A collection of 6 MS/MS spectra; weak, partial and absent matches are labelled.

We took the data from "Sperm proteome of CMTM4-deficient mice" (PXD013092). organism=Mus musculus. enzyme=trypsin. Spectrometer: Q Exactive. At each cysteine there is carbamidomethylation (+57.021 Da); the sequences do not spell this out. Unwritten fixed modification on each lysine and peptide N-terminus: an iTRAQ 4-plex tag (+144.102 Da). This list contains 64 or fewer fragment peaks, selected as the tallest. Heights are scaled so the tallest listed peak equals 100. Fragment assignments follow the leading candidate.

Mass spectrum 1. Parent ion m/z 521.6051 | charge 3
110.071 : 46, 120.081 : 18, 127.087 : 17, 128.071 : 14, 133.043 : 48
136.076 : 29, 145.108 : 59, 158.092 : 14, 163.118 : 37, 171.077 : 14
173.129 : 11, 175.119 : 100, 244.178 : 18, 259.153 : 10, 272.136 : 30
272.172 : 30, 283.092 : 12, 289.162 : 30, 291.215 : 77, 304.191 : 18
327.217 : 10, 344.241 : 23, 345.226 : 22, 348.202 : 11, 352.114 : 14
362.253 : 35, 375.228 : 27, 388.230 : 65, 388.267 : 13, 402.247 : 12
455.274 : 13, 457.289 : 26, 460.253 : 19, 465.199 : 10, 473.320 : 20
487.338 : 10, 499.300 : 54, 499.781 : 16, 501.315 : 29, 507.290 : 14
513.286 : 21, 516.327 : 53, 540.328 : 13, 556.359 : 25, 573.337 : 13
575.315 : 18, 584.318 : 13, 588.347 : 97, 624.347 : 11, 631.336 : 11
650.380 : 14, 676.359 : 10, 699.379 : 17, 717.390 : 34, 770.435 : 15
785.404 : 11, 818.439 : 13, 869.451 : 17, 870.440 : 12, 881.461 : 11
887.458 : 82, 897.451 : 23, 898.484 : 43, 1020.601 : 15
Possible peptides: unknown

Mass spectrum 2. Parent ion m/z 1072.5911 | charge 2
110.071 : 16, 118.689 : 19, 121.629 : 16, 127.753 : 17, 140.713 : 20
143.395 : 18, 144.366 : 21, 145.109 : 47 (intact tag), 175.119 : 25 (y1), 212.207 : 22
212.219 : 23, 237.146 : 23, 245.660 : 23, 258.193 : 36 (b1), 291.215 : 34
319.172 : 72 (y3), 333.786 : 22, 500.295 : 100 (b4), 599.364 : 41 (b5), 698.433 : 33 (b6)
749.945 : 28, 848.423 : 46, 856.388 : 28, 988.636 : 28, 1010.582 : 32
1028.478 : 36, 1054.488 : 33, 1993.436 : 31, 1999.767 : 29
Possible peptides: {"IAGNVVVTLPTSTAELDGSR": "fairly confident"}
Error: +3.3 ppm; Bond coverage: 6 of 19; Order not fixed by the main ion series: A2-N4, V7-D17, G18-S19

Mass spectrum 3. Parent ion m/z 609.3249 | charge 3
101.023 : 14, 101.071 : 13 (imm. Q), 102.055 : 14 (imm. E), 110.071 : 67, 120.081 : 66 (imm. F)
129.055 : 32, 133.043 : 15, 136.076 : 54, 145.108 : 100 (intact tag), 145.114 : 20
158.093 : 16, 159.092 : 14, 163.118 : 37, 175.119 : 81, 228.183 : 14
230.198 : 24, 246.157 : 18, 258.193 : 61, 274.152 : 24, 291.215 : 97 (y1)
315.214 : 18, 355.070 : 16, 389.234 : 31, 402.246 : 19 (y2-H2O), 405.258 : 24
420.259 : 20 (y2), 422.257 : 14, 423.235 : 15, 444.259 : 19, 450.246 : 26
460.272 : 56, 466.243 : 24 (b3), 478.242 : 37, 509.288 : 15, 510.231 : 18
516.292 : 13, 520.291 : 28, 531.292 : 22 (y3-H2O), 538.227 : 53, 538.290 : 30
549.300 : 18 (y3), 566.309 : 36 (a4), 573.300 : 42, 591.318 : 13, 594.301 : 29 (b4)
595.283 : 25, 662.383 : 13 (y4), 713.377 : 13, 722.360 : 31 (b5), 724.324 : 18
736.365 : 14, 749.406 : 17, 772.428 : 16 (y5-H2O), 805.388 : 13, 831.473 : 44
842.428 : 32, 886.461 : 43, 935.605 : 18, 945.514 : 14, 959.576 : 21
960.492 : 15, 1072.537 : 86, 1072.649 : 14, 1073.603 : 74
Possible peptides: {"SSFQQVTNQLEEK": "fairly confident"}
Error: +3.7 ppm; Bond coverage: 7 of 12; Order not fixed by the main ion series: S1-F3, V6-Q9

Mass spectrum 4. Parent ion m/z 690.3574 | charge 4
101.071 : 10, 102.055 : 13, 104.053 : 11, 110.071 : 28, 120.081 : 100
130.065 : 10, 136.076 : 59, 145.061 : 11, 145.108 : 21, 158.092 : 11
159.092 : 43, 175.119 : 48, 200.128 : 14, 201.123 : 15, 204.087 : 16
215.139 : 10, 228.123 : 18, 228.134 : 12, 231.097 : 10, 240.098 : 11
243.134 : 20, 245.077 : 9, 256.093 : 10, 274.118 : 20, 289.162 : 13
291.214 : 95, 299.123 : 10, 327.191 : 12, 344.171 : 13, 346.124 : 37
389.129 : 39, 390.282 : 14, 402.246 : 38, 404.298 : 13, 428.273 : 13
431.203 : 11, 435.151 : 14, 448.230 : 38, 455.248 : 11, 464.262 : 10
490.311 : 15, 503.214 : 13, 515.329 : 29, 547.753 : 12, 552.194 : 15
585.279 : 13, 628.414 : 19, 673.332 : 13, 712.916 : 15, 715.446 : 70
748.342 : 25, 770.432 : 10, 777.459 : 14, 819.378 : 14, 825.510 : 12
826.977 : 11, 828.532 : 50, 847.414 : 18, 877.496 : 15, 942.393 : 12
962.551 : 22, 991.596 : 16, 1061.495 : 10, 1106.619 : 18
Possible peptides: none found

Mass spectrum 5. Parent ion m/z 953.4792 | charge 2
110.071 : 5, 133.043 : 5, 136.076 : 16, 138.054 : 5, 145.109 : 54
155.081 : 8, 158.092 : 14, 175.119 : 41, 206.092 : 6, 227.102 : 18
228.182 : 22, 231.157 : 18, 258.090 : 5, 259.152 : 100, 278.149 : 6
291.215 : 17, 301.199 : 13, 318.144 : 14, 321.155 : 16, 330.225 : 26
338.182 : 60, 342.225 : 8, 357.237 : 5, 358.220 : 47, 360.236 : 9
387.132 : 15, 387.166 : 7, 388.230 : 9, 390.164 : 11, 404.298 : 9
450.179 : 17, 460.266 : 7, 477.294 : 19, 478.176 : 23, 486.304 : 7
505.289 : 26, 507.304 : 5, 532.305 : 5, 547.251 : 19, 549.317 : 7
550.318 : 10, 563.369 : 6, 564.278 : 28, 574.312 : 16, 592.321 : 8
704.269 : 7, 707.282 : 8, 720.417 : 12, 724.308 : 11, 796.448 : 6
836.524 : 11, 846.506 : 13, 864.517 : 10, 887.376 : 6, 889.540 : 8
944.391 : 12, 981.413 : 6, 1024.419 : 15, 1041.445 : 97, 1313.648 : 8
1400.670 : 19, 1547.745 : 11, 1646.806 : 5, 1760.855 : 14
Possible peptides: unknown

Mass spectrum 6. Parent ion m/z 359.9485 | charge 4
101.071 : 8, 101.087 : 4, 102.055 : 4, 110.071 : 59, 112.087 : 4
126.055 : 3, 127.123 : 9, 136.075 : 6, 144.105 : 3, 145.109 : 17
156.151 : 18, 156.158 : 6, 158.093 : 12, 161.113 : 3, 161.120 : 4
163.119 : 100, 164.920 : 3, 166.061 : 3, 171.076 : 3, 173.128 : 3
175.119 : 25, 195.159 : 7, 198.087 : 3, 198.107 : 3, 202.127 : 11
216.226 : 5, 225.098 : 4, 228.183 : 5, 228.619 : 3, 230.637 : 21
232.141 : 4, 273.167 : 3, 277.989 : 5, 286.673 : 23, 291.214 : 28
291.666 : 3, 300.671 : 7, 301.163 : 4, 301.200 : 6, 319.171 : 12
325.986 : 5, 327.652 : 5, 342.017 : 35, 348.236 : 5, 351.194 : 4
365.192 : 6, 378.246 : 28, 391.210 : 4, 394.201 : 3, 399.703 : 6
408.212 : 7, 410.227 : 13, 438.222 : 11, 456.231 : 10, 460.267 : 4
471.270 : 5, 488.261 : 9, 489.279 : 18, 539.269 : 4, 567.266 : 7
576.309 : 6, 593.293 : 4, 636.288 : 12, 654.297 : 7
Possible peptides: not identified